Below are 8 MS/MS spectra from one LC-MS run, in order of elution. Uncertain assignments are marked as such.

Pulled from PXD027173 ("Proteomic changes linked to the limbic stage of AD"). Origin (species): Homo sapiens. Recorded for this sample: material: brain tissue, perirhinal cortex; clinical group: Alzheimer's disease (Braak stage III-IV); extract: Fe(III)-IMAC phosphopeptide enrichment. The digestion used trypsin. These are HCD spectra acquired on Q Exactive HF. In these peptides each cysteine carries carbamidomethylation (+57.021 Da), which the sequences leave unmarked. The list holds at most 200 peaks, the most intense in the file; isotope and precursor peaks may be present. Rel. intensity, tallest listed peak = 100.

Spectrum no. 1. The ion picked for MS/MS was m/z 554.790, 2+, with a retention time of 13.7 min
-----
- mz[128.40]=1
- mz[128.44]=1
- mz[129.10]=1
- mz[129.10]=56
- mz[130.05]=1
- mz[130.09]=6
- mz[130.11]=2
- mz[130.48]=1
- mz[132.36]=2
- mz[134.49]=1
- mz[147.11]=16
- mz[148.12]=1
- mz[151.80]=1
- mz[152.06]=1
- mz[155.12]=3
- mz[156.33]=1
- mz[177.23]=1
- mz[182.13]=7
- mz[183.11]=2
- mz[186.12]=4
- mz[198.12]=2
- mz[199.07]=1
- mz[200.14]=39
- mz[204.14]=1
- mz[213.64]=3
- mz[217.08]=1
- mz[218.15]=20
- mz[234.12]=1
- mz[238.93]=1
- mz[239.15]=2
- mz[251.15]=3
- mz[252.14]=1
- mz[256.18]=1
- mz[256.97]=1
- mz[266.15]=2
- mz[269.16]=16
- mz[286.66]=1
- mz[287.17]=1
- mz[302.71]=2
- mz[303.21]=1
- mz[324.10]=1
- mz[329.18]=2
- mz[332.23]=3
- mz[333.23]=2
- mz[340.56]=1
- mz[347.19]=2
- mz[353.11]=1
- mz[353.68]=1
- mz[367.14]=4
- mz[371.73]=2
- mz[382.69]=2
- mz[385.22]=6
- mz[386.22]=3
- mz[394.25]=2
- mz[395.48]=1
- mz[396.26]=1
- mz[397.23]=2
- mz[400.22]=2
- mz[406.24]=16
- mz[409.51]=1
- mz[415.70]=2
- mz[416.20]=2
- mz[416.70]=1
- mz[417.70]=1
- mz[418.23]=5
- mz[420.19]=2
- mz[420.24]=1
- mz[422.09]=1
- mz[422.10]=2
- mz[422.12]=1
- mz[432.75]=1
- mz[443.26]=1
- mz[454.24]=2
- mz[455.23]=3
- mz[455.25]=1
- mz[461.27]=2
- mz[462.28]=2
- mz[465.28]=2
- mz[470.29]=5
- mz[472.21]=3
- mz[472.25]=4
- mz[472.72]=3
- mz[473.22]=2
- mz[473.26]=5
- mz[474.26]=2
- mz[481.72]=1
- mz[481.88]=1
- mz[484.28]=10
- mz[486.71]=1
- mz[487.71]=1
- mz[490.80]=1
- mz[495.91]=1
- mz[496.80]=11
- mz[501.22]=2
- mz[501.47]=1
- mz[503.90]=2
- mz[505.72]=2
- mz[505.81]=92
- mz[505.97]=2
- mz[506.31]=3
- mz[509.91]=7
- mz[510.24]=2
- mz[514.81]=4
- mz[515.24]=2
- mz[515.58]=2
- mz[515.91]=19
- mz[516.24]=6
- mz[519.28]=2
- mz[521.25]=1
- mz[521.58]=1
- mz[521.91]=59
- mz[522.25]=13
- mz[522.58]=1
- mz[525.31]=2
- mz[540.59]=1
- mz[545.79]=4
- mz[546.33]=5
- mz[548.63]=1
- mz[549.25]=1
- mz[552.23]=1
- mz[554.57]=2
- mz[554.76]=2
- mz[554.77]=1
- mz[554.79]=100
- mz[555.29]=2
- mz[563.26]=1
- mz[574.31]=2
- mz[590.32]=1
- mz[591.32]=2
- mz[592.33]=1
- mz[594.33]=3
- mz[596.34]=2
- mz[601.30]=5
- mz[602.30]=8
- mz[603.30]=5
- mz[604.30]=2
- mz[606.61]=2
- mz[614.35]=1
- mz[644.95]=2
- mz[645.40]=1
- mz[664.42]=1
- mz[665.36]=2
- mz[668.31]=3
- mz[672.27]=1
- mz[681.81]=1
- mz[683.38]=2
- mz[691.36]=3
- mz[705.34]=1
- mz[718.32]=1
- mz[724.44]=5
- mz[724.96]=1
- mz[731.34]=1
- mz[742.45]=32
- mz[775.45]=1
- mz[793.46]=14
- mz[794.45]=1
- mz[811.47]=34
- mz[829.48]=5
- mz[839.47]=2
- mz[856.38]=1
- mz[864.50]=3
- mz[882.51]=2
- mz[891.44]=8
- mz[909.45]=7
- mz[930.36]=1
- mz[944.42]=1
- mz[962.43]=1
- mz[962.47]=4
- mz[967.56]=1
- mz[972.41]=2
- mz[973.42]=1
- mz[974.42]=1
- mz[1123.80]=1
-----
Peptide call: AKS(+79.97)PVKAEAK
Match confidence: 0.90
Elemental formula: C45H82N13O17P; Calculated monoisotopic mass: 1107.5689 Da; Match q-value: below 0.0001; From protein: Neurofilament heavy polypeptide (NEFH, P12036)
Fragment annotation: y1-H2O+ 129.10, y1-NH3+ 130.09, y1-H2O+ isotope 130.11, y1+ 147.11, y1+ isotope 148.12, b2-H2O+ 182.13, b2-NH3+ 183.11, b2+ 200.14, y2+ 218.15, b3-H3PO4+ 269.16, y3-H2O+ 329.18, y3+ 347.19, b3+ 367.14, y7++ 371.73, internal PVKA 396.26, b8-H3PO4++ 397.23, y4-H2O+ 400.22, y8-H3PO4++ 406.24, y4+ 418.23, b9-H3PO4++ 432.75, y8++ 455.23, b5-H3PO4+ 465.28, y9-H3PO4++ 470.29, precursor-H3PO4++ 505.81, precursor-H3PO4++ isotope 506.31, y9++ 519.28, internal PVKAE 525.31, precursor-H2O++ 545.79, y5+ 546.33, precursor++ 554.79, precursor++ isotope 555.29, b5+ 563.26, internal PVKAEA 596.34, y6+ 645.40, b7-H3PO4+ 664.42, b6+ 691.36, y7-H2O+ 724.44, y7+ 742.45, b8-H3PO4+ 793.46, y8-H3PO4+ 811.47, b9-H3PO4+ 864.50, b8+ 891.44, y8+ 909.45, b9+ 962.47

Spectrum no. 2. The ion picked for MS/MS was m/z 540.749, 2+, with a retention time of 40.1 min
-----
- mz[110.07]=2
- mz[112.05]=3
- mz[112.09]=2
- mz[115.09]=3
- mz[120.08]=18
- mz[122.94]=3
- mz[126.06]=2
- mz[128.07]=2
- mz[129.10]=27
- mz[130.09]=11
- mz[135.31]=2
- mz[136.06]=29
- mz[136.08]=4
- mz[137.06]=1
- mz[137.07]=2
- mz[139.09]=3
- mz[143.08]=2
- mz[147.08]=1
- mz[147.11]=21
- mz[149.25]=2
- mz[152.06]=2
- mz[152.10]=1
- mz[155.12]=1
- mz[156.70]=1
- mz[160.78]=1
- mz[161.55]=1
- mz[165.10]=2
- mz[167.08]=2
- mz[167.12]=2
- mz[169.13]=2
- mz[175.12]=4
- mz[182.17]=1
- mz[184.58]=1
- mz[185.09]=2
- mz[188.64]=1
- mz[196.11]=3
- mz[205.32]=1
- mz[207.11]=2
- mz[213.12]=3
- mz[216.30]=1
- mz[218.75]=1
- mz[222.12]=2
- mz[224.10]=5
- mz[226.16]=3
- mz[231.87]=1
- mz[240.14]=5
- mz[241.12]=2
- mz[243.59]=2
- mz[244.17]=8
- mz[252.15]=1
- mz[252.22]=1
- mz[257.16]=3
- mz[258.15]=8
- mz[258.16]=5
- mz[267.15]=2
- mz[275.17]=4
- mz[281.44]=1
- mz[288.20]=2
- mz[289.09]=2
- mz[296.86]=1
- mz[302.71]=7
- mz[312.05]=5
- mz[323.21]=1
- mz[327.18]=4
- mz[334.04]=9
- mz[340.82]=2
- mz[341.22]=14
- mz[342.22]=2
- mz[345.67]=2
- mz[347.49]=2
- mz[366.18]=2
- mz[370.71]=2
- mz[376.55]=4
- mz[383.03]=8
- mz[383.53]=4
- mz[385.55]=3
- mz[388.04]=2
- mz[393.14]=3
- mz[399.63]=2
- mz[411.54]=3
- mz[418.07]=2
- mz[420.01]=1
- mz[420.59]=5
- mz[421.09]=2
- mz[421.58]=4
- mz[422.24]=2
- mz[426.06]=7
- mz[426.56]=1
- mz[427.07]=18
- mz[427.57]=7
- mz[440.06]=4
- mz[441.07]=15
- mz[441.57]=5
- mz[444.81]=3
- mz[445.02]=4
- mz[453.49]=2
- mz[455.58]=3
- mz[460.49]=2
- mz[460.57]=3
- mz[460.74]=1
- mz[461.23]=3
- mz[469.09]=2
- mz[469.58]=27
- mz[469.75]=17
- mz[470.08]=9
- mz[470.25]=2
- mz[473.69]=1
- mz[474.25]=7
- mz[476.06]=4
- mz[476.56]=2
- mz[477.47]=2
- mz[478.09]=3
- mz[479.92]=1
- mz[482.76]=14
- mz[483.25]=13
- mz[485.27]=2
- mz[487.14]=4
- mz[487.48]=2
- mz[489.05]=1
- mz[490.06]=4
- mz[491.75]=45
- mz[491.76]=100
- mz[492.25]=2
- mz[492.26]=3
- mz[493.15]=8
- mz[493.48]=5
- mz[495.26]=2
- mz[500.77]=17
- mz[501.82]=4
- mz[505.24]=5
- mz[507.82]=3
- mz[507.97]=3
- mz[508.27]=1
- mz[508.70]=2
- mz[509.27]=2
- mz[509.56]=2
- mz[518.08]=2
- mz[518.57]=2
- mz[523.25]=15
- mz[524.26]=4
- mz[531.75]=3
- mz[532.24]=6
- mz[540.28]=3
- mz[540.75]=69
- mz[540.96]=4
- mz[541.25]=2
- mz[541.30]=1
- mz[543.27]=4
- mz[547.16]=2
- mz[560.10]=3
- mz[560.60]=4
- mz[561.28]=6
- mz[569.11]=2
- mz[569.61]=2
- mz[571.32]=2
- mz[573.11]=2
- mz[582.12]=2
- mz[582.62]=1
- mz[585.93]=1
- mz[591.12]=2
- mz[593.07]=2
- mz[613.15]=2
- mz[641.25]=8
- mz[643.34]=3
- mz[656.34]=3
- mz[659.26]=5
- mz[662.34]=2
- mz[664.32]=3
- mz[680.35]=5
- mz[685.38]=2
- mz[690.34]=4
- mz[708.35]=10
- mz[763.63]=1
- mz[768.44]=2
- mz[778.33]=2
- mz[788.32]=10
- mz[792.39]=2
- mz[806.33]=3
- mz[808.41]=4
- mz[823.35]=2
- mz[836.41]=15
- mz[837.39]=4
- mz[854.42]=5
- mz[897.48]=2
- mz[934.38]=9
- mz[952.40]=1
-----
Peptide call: RTS(+79.97)FSFQK
Match confidence: 0.95
Elemental formula: C45H70N13O16P; Calculated monoisotopic mass: 1079.4801 Da; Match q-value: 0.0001; From protein: Target of rapamycin complex 2 subunit MAPKAP1 (MAPKAP1, Q9BPZ7)
Fragment annotation: imm R-NH3 112.09, imm F 120.08, y1-H2O+ 129.10, y1-NH3+ 130.09, y1+ 147.11, y2-H2O+ 257.16, y2-NH3+ 258.15, b2+ 258.16, y2+ 275.17, b3-H3PO4+ 327.18, y3+ 422.24, b4-H3PO4+ 474.25, precursor-H3PO4++ 491.76, precursor-H3PO4++ isotope 492.26, y4+ 509.27, precursor-H2O++ 531.75, precursor-NH3++ 532.24, precursor++ 540.75, precursor++ isotope 541.25, b5-H3PO4+ 561.28, b5-H2O+ 641.25, y5+ 656.34, b5+ 659.26, b6-H3PO4+ 708.35, a6+ 778.33, b6-H2O+ 788.32, b6+ 806.33, b7-H3PO4+ 836.41, b7+ 934.38

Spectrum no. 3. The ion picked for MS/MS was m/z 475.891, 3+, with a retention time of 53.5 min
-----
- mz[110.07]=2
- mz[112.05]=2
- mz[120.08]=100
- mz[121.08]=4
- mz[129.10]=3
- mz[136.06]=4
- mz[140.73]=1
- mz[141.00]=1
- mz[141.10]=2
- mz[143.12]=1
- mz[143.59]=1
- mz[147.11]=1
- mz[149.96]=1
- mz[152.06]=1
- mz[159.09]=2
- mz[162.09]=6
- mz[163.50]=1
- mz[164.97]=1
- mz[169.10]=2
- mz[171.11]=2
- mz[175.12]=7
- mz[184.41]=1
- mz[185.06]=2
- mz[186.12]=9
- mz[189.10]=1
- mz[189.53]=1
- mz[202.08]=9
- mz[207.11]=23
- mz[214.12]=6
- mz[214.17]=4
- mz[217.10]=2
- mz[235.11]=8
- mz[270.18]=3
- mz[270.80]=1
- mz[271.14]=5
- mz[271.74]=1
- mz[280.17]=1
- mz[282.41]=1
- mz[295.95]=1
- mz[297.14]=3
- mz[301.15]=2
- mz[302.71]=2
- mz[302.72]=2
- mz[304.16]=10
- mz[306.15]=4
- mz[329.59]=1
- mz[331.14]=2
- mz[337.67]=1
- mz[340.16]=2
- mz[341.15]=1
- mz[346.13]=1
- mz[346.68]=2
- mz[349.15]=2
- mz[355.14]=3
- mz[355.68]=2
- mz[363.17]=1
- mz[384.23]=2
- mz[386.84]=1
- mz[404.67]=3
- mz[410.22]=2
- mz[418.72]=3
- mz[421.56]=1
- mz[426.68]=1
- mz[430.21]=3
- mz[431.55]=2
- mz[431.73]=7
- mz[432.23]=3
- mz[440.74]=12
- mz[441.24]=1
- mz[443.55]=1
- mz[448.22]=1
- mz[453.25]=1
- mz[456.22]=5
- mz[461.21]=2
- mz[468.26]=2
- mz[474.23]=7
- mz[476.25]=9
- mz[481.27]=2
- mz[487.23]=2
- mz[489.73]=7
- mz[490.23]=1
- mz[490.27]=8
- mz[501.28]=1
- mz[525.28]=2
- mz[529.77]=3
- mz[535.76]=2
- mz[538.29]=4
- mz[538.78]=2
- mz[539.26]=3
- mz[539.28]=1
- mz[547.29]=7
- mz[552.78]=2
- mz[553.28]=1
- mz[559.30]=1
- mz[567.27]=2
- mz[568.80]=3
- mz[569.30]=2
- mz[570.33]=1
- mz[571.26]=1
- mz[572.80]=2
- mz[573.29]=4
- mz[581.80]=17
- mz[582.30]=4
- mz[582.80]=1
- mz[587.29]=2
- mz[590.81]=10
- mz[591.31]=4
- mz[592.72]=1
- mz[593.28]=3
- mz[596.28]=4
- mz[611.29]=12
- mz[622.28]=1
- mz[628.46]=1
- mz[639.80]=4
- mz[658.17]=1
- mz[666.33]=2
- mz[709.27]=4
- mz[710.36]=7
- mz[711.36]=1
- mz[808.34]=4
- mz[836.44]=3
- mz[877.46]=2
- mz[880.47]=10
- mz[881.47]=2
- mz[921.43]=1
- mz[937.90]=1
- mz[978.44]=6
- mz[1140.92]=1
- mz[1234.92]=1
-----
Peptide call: FSNVGLVHTS(+79.97)ER
Match confidence: 0.60
Close rivals: FSNVGLVHT(+79.97)SER (confidence 0.35)
From protein: SRC kinase signaling inhibitor 1 (SRCIN1, Q9C0H9)
Fragment annotation, assuming the first: imm H 110.07, imm F 120.08, imm F isotope 121.08, internal GL-CO 143.12, internal GL 171.11, y1+ 175.12, internal NV-CO 186.12, internal SN 202.08, a2+ 207.11, internal NV 214.12, b2-H2O+ 217.10, b2+ 235.11, internal VGL 270.18, internal NVG 271.14, internal SNV 301.15, y2+ 304.16, y5-H3PO4++ 306.15, b3-H2O+ 331.14, y5-H2O++ 346.13, b3+ 349.15, y5++ 355.14, y6-H3PO4++ 355.68, internal NVGL 384.23, y6++ 404.67, b8-H2O++ 418.72, b4-H2O+ 430.21, y8-H3PO4++ 440.74, y8-H3PO4++ isotope 441.24, b4+ 448.22, y7++ 461.21, y4-H3PO4+ 474.23, b5-H2O+ 487.23, y8++ 489.73, y8++ isotope 490.23, y9-H3PO4++ 490.27, y9++ 539.26, y10-H3PO4++ 547.29, y11-H3PO4++ 590.81, y11-H3PO4++ isotope 591.31, y10++ 596.28, y5-H3PO4+ 611.29, y11++ 639.80, y5+ 709.27, y6-H3PO4+ 710.36, y6-H3PO4+ isotope 711.36, y6+ 808.34, b8-H2O+ 836.44, y8-H3PO4+ 880.47, y8-H3PO4+ isotope 881.47, y7+ 921.43, y8+ 978.44

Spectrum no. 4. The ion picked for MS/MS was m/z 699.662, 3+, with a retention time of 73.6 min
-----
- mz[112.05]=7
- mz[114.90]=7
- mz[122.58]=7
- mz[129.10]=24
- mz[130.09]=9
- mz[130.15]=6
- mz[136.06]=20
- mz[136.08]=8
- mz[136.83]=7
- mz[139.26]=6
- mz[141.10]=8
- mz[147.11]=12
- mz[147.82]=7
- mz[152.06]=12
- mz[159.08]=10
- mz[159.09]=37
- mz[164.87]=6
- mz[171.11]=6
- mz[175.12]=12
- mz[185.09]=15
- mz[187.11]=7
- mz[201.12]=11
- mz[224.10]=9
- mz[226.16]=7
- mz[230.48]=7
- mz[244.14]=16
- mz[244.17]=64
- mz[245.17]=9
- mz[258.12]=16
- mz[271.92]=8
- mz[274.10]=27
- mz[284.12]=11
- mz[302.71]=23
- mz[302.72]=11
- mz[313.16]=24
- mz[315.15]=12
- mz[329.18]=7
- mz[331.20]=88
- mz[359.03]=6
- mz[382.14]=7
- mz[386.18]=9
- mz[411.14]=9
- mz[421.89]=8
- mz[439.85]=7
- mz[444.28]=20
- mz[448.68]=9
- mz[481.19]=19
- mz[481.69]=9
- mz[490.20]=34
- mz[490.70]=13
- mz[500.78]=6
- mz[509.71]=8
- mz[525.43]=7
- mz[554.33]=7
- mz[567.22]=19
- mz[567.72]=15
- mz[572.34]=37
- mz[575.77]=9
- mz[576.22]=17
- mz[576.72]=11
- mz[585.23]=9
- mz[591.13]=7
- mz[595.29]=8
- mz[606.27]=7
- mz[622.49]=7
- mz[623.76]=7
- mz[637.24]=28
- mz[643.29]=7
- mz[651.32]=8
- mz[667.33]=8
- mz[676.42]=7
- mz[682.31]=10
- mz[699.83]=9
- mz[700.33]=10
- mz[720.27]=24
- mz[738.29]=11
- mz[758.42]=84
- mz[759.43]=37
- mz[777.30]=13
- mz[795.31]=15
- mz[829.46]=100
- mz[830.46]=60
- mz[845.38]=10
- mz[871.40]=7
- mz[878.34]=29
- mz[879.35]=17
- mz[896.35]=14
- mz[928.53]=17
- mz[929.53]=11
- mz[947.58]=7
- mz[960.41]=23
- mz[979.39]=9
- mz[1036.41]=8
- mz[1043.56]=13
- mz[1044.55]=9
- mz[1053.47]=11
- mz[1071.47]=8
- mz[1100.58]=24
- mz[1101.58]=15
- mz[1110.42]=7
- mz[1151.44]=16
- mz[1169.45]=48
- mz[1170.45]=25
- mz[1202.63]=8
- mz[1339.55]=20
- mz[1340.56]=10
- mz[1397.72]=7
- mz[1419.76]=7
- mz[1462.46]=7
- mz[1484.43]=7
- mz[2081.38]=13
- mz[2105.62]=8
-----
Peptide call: RSS(+79.97)PETGTTGDVAWQISPK
Match confidence: 0.95
Elemental formula: C86H138N25O34P; Calculated monoisotopic mass: 2095.9576 Da; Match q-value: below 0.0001; From protein: Protein prune homolog 2 (PRUNE2, Q8WUY3)
Fragment annotation: y1-H2O+ 129.10, y1-NH3+ 130.09, y1+ 147.11, internal TG 159.08, imm W 159.09, internal VA 171.11, internal SP 185.09, internal IS 201.12, y2-H2O+ 226.16, b2+ 244.14, y2+ 244.17, y2+ isotope 245.17, internal AW 258.12, internal TGD 274.10, b3-H3PO4+ 313.16, internal WQ 315.15, internal QIS 329.18, y3+ 331.20, internal AWQ 386.18, b3+ 411.14, y4+ 444.28, b8++ 448.68, b9-H2O++ 490.20, b9-H2O++ isotope 490.70, y5-H2O+ 554.33, y5+ 572.34, b11-H2O++ 576.22, b11-H2O++ isotope 576.72, b11++ 585.23, b5+ 637.24, b6-H2O+ 720.27, b6+ 738.29, y6+ 758.42, y6+ isotope 759.43, b7-H2O+ 777.30, b7+ 795.31, y7+ 829.46, y7+ isotope 830.46, b8-H2O+ 878.34, b8-H2O+ isotope 879.35, b8+ 896.35, y8+ 928.53, y8+ isotope 929.53, b9-H2O+ 979.39, b10-H2O+ 1036.41, y9+ 1043.56, y9+ isotope 1044.55, b11-H3PO4+ 1071.47, y10+ 1100.58, y10+ isotope 1101.58, b11-H2O+ 1151.44, b11+ 1169.45, b11+ isotope 1170.45, b13+ 1339.55, b13+ isotope 1340.56

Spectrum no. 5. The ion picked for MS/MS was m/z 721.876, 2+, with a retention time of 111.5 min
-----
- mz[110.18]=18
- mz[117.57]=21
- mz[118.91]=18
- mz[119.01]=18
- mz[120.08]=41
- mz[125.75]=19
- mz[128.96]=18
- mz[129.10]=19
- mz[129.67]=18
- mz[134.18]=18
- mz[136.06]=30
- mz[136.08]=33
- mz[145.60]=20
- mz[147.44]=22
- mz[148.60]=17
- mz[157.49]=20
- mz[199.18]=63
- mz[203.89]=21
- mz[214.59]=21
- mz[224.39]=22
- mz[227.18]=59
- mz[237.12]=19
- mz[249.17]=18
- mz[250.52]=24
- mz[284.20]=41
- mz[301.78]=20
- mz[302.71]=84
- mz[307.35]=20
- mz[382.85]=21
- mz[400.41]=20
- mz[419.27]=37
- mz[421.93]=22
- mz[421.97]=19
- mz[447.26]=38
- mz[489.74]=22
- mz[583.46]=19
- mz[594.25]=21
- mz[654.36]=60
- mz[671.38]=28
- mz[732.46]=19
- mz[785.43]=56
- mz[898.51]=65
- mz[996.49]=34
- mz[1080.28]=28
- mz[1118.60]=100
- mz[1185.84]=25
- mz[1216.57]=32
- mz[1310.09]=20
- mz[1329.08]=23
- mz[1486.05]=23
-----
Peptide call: ILGYLNTNVLS(+79.97)R
Match confidence: 0.70
Close rivals: ILGYLNT(+79.97)NVLSR (confidence 0.20)
From protein: Sodium-dependent neutral amino acid transporter SLC6A17 (SLC6A17, Q9H1V8)
Fragment annotation, assuming the first: imm Y 136.08, a2+ 199.18, b2+ 227.18, b3+ 284.20, a4+ 419.27, b4+ 447.26, y8-H2O++ 489.74, y6-H3PO4+ 671.38, y7-H3PO4+ 785.43, y8-H3PO4+ 898.51, y8+ 996.49, y10-H3PO4+ 1118.60, y10+ 1216.57

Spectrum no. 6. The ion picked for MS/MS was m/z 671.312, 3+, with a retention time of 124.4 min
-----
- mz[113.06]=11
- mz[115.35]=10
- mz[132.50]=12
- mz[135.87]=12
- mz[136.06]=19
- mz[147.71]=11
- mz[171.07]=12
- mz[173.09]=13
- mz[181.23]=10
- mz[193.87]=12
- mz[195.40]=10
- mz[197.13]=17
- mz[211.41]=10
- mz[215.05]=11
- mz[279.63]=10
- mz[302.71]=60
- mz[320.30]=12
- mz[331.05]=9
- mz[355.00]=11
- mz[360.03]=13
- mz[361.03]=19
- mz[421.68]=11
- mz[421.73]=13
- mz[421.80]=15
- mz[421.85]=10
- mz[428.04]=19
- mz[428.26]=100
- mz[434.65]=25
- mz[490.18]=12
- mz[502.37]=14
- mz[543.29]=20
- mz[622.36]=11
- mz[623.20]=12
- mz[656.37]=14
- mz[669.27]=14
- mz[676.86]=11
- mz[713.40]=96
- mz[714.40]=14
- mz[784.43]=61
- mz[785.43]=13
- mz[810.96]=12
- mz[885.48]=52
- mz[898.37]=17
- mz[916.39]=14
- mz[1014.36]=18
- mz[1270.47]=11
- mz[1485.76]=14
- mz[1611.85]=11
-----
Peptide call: ACGDS(+79.97)TLTQITAGLDPVGR
Match confidence: 0.45
Close rivals: ACGDST(+79.97)LTQITAGLDPVGR (confidence 0.25); ACGDSTLT(+79.97)QITAGLDPVGR (confidence 0.15)
From protein: Guanine nucleotide-binding protein G(I)/G(S)/G(T) subunit beta-2 (GNB2, P62879)
Fragment annotation, assuming the first: internal TA 173.09, internal PV 197.13, y4+ 428.26, y5+ 543.29, y6+ 656.37, y7+ 713.40, y7+ isotope 714.40, y8+ 784.43, y8+ isotope 785.43, y9+ 885.48, b9-H3PO4+ 916.39, b9+ 1014.36

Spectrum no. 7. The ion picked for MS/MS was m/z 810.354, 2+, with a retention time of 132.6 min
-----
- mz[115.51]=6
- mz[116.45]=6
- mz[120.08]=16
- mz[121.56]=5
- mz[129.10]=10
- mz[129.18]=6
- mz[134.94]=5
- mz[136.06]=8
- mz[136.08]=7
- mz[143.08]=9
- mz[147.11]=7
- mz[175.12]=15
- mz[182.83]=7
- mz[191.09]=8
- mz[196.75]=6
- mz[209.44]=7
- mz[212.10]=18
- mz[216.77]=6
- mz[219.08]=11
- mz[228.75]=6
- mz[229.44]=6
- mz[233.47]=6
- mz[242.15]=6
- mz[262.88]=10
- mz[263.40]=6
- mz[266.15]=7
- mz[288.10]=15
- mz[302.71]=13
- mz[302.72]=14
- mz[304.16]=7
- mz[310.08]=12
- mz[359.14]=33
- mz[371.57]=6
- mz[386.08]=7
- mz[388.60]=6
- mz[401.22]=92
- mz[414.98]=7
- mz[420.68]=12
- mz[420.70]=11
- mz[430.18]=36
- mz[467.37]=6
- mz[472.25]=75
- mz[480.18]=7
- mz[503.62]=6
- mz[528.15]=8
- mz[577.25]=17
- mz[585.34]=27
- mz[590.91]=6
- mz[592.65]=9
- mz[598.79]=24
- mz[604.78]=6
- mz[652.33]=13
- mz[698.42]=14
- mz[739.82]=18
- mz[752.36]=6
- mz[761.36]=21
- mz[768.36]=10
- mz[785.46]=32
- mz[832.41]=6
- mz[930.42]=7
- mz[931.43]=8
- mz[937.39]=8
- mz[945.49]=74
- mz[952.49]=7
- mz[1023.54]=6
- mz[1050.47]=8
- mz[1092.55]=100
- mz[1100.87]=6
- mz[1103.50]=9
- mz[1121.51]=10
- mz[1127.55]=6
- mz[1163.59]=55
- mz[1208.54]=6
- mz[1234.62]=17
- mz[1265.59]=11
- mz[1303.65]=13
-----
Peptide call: SMS(+79.97)AAFCSLLAPER
Match confidence: 0.98
Elemental formula: C65H107N18O24PS2; Calculated monoisotopic mass: 1618.6885 Da; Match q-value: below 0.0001; From protein: Ras and Rab interactor 1 (RIN1, Q13671)
Fragment annotation: imm F 120.08, internal AA 143.08, y1+ 175.12, a2+ 191.09, b2+ 219.08, b3-H3PO4+ 288.10, y2+ 304.16, internal S(+79.97)AA 310.08, b4-H3PO4+ 359.14, b3+ 386.08, y3+ 401.22, b5-H3PO4+ 430.18, y4+ 472.25, b5+ 528.15, b6-H3PO4+ 577.25, y5+ 585.34, y12-H3PO4++ 652.33, y6+ 698.42, precursor-H3PO4++ 761.36, y7+ 785.46, b9-H3PO4+ 937.39, y8+ 945.49, b10-H3PO4+ 1050.47, y9+ 1092.55, b11-H3PO4+ 1121.51, y10+ 1163.59, y11+ 1234.62, y12-H3PO4+ 1303.65

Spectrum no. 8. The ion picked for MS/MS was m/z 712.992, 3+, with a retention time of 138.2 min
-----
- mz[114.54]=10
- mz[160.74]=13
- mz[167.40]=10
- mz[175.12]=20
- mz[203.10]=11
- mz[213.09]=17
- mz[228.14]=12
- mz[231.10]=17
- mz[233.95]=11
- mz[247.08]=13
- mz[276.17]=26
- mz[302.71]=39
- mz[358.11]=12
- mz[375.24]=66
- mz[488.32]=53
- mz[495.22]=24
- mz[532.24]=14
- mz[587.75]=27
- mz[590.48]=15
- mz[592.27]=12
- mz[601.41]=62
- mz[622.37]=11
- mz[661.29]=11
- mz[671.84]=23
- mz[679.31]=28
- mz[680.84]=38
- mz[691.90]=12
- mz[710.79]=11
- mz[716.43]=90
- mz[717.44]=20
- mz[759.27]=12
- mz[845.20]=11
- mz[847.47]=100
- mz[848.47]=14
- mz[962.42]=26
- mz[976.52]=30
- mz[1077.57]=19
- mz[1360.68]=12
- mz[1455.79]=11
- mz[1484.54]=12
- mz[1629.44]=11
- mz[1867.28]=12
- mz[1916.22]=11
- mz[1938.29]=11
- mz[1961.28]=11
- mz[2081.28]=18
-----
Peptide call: (-17.03)-QSLNS(+79.97)PSPGETEMDLLVTR
Match confidence: 0.85
Close rivals: (-17.03)-QS(+79.97)LNSPSPGETEMDLLVTR (confidence 0.15)
Elemental formula: C86H142N23O36PS; Calculated monoisotopic mass: 2135.9446 Da; From protein: UPF0606 protein KIAA1549L (KIAA1549L, Q6ZVL6)
Fragment annotation, assuming the first: y1+ 175.12, internal ET-CO 203.10, internal ET-H2O 213.09, internal LN 228.14, internal ET 231.10, internal MD 247.08, y2+ 276.17, y3+ 375.24, y4+ 488.32, b5-H3PO4+ 495.22, b6-H3PO4+ 592.27, y5+ 601.41, y12-H2O++ 671.84, b7-H3PO4+ 679.31, y12++ 680.84, y6+ 716.43, y6+ isotope 717.44, b7-H2O+ 759.27, y7+ 847.47, y7+ isotope 848.47, b10-H3PO4+ 962.42, y8+ 976.52, y9+ 1077.57, y12+ 1360.68